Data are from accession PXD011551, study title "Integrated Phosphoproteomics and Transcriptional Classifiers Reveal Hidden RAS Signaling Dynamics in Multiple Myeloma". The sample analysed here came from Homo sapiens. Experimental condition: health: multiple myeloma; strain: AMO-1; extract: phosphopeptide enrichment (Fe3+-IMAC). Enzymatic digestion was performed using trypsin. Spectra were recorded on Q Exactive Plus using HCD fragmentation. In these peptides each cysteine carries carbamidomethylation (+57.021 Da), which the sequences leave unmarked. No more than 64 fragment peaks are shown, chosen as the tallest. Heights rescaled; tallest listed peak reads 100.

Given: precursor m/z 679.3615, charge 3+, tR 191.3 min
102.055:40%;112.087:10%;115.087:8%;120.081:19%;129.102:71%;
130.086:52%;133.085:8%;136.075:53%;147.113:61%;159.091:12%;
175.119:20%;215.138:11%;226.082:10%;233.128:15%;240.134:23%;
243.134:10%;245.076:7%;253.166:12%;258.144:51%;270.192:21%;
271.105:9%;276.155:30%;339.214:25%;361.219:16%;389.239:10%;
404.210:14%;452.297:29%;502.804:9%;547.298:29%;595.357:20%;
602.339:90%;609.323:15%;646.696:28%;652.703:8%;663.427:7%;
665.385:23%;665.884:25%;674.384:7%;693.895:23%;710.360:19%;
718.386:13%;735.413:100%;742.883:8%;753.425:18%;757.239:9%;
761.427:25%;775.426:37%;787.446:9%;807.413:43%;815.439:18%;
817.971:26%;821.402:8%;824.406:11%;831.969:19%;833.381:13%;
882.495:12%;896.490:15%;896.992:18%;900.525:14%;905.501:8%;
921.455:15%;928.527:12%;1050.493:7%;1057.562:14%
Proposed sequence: RLS[Phospho]LPADIRIPDGYLEK [99%]
Modifications: phosphorylation on S3
Chemical formula: C88H147N24O29P
Calculated mass: 2035.0503 Da
Error: +6.0 ppm
Matched intensity: 64%
Organism: Homo sapiens
Order not fixed by the main ion series: R1-L2, S3-D7, I8-I10, P11-D12
Assignments:
102.055:40% [Imm-E];112.087:10% [Imm-R-NH3];115.087:8% [n/a];120.081:19% [n/a];129.102:71% [y1-H2O];
130.086:52% [y1-NH3];133.085:8% [n/a];136.075:53% [Imm-Y];147.113:61% [y1];159.091:12% [n/a];
175.119:20% [n/a];215.138:11% [int(LE-CO)];226.082:10% [n/a];233.128:15% [n/a];240.134:23% [n/a];
243.134:10% [int(LE)];245.076:7% [n/a];253.166:12% [b2-NH3];258.144:51% [y2-H2O];270.192:21% [b2];
271.105:9% [n/a];276.155:30% [y2];339.214:25% [b3-H3PO4];361.219:16% [n/a];389.239:10% [y3];
404.210:14% [n/a];452.297:29% [b4-H3PO4];502.804:9% [b9-H3PO4++];547.298:29% [n/a];595.357:20% [n/a];
602.339:90% [y10++];609.323:15% [y5];646.696:28% [precursor-H3PO4+++];652.703:8% [n/a];663.427:7% [n/a];
665.385:23% [b12-H3PO4++];665.884:25% [b12-H3PO4++ iso1];674.384:7% [n/a];693.895:23% [b13-H3PO4++];710.360:19% [n/a];
718.386:13% [n/a];735.413:100% [b7-H3PO4];742.883:8% [b13++];753.425:18% [n/a];757.239:9% [n/a];
761.427:25% [n/a];775.426:37% [b14-H3PO4++];787.446:9% [n/a];807.413:43% [n/a];815.439:18% [n/a];
817.971:26% [n/a];821.402:8% [y7];824.406:11% [n/a];831.969:19% [b15-H3PO4++];833.381:13% [n/a];
882.495:12% [n/a];896.490:15% [b16-H3PO4++];896.992:18% [b16-H3PO4++ iso1];900.525:14% [n/a];905.501:8% [n/a];
921.455:15% [n/a];928.527:12% [n/a];1050.493:7% [n/a];1057.562:14% [n/a]